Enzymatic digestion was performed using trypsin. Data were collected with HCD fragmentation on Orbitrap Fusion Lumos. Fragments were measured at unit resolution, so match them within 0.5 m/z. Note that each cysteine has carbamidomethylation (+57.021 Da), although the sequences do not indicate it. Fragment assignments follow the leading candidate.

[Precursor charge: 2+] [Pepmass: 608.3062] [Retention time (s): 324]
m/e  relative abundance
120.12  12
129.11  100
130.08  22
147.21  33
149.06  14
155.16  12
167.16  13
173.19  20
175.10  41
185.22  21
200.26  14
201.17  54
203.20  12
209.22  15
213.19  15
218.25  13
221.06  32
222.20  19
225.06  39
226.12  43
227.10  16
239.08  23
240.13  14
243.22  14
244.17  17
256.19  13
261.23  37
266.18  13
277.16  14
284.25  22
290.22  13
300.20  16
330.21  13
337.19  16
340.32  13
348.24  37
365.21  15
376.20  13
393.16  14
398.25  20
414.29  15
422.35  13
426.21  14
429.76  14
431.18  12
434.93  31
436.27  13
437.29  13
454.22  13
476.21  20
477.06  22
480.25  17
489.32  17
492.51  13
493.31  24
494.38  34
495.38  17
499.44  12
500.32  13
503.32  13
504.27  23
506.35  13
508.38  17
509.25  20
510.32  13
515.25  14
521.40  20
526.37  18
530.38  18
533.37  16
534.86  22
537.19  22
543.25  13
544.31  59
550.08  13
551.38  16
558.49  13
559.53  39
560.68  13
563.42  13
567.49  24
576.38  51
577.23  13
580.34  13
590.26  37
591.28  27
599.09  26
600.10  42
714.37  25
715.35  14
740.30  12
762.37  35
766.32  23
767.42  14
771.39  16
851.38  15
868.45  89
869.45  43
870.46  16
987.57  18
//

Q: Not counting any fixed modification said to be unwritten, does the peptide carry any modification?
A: Yes, report oxidation on M3.

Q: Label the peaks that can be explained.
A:
mz,ion
129.11,y1-H2O
868.45,y8
201.17,b2
869.45,y8 isotope
261.23,y2
348.24,b3
147.21,y1
434.93,y8++
714.37,y6
504.27,y4
173.19,a2
771.39,y7
243.22,y2-H2O
715.35,y6 isotope
376.20,y3
330.21,b3-H2O

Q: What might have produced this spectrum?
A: AEM[+15.9949]PGPLKDNK
Conf.: 0.99

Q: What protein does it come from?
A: Trk system potassium uptake protein TrkH (trkH, P0AFZ8), residues 163 to 173.